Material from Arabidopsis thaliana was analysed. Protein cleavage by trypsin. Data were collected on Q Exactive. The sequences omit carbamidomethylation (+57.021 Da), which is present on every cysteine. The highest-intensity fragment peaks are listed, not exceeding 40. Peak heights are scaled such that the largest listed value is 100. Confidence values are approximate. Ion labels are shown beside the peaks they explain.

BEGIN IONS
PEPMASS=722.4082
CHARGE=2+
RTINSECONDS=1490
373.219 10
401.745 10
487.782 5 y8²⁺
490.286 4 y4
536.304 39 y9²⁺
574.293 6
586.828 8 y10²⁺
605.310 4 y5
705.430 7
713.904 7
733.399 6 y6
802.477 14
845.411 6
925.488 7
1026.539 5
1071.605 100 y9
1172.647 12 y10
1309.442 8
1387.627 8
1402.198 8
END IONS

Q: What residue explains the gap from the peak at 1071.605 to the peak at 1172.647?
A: The residue mass of threonine (T) is 101.048, which matches the gap of 101.042.

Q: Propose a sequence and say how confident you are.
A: SALTPQLKDTLEK (prob. 99%)